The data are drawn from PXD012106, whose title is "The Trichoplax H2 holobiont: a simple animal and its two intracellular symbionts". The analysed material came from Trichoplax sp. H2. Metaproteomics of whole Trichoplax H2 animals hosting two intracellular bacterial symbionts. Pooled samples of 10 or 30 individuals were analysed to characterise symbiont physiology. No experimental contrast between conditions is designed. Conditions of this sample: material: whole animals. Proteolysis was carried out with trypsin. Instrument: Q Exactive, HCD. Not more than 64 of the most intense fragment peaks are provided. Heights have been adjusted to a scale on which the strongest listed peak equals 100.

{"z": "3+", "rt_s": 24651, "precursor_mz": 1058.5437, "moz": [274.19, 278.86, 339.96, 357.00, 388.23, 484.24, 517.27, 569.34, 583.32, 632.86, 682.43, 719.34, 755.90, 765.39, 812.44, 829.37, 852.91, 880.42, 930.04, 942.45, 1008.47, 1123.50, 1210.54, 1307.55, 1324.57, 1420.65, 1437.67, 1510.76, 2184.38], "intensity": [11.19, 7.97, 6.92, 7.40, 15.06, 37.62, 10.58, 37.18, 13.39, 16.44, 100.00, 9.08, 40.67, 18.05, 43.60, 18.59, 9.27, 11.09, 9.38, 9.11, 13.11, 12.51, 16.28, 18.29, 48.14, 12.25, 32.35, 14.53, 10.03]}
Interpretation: AREVLLPTGLDVMDLLLNSDQDTFENVR 0.99
Elemental formula: C137H225N37O47S; Backbone bonds with an ion: 15 of 27; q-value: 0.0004; From protein: Fatty acid synthase (TRIADDRAFT_60668, B3S920)
Identified fragments: 274.19 y2 | 388.23 y3 | 484.24 int(PTGLD) | 517.27 y4 | 569.34 b5 | 632.86 b12^2 | 682.43 b6 | 719.34 y12^2 | 755.90 b14^2 | 765.39 y6 | 812.44 b15^2 | 880.42 y7 | 1008.47 y8 | 1123.50 y9 | 1210.54 y10 | 1307.55 y11-17 | 1324.57 y11 | 1420.65 y12-17 | 1437.67 y12 | 1510.76 b14